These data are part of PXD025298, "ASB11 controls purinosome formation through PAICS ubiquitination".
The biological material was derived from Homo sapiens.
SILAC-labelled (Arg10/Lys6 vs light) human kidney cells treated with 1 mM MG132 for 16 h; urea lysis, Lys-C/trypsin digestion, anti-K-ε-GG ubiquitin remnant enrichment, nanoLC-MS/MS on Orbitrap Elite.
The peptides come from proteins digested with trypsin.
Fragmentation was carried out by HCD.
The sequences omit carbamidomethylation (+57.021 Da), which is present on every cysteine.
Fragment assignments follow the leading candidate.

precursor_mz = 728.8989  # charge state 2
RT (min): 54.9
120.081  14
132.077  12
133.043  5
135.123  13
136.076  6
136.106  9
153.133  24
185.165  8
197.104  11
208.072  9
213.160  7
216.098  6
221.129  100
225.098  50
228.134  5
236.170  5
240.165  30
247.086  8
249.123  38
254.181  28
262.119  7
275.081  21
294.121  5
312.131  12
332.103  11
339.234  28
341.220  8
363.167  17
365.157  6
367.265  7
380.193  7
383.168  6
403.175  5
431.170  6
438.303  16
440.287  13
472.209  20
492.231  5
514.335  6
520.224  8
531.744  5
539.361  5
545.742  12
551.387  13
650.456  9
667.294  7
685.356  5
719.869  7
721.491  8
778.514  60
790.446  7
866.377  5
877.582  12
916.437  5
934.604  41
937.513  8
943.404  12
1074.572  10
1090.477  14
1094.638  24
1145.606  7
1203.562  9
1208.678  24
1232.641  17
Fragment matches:
m/z 120.081: F immonium
m/z 133.043: C(cam) immonium
m/z 135.123: y1-H2O
m/z 136.106: y1-NH3
m/z 153.133: y1
m/z 185.165: internal VL-CO
m/z 213.160: internal VL
m/z 221.129: a2
m/z 228.134: internal VGA
m/z 240.165: y2
m/z 247.086: internal NC-CO
m/z 249.123: b2
m/z 262.119: internal FN
m/z 275.081: internal NC
m/z 332.103: internal NCG
m/z 339.234: y3
m/z 341.220: internal GAVL
m/z 363.167: b3
m/z 431.170: internal NCGV
m/z 438.303: y4
m/z 551.387: y5
m/z 650.456: y6
m/z 721.491: y7
m/z 778.514: y8
m/z 877.582: y9
m/z 934.604: y10
m/z 1094.638: y11
m/z 1208.678: y12
Best candidate: TFNCGVGAVLVVSK(+6) - 0.99
Modified residues: a heavy SILAC label on K14 | Monoisotopic mass: 1455.7851 Da | Mass error: -1.3 ppm | Explained intensity: 61% | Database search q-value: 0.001 | Protein match: Trifunctional purine biosynthetic protein adenosine-3 (GART, P22102) | Protein positions: 730-743 | Precursor neutral mass: 1455.783 Da